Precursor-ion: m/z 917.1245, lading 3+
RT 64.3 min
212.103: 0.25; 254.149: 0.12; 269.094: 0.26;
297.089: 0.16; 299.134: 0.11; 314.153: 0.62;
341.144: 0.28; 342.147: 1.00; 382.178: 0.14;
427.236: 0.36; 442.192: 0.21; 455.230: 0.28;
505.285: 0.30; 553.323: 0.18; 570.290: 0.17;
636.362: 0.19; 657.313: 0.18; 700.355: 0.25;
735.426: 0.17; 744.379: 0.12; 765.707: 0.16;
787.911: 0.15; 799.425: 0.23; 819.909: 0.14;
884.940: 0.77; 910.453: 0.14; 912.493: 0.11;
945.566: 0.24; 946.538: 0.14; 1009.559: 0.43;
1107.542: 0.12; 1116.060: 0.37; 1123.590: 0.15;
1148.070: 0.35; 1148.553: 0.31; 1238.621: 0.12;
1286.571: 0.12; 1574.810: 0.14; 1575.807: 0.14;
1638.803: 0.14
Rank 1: C(nem)IIPNETKSPGVM(ox)DNPLVM(ox)HQLR (90%)
Modifications: N-ethylmaleimide on C1, oxidation on M13 and oxidation on M19; Molecular formula: C117H193N33O37S3; Share of listed intensity explained: 72%; Protein match: Myosin-7 (Myh7, P02564); Protein's organism: Rattus norvegicus; Precursor neutral mass: 2748.352 Da
Explained peaks: b2 342.147, a2 314.153, y8 1009.559, y20-CH4SO^2 1116.060, a3 427.236, y20^2 1148.070, y8^2 505.285, b3 455.230, int(PNE) 341.144, y5 700.355, int(PN) 212.103, y8-CH4SO 945.566, y6 799.425, int(PNET) 442.192, y4 553.323, int(PNETK) 570.290, y6-CH4SO 735.426, y20^3 765.707, y14-CH4SO^2 787.911, y9 1123.590, y14-CH4SO M+1 1575.807, y14 1638.803, y14^2 819.909, y14-CH4SO 1574.810, int(PGV) 254.149, y10 1238.621, y7 912.493

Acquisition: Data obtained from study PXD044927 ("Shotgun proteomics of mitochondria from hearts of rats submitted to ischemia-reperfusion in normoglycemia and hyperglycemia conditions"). Material from Rattus norvegicus was analysed. Study of how hyperglycemia affects heart sensitivity to ischemia-reperfusion. Isolated rat hearts were perfused ex vivo with normoglycemic or hyperglycemic Krebs-Henseleit buffer and submitted to ischemia-reperfusion, and cardiac mitochondria were analysed by label-free shotgun proteomics. enzyme=trypsin. Instrument for these spectra: Q Exactive HF.